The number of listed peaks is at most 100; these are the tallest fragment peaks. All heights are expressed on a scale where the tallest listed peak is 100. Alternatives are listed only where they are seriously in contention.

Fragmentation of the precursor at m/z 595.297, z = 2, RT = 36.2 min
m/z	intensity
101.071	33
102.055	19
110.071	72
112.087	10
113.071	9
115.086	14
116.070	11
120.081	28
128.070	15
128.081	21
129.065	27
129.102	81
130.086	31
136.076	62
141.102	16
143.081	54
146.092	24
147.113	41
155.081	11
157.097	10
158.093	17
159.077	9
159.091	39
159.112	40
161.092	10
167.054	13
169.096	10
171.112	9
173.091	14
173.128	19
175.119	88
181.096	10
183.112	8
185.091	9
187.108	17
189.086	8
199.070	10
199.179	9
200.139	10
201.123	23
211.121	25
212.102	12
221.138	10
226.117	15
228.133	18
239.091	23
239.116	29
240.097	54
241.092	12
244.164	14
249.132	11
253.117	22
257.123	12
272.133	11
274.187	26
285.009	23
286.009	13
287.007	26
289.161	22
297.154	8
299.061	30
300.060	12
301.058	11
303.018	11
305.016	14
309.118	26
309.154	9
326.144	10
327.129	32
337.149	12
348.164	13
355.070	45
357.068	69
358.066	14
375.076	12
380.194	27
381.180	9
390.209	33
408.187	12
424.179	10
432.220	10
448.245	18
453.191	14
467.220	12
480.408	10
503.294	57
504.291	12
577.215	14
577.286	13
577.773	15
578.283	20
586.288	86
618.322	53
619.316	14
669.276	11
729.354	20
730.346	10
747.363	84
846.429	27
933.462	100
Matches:
1. QQSVEDLTGGR (prob. 99%)
Mods: none | Monoisotopic mass: 1188.5735 Da | Backbone bonds with an ion: 8 of 10 | Measured neutral mass: 1188.579 Da
Explained peaks: 101.071 -> a1, 102.055 -> immonium E, 112.087 -> immonium R-17, 158.093 -> y1-17, 175.119 -> y1, 239.116 -> b2-18, 240.097 -> b2-17, 257.123 -> b2, 272.133 -> y3-17, 289.161 -> y3, 326.144 -> b3-18, 327.129 -> b3-17, 390.209 -> y4, 503.294 -> y5, 586.288 -> precursor-18(2+), 618.322 -> y6, 669.276 -> b6-18, 729.354 -> y7-18, 747.363 -> y7, 846.429 -> y8, 933.462 -> y9

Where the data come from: Taxon: Drosophila melanogaster. Protease used: trypsin. Instrument: Q Exactive (fragmentation by HCD).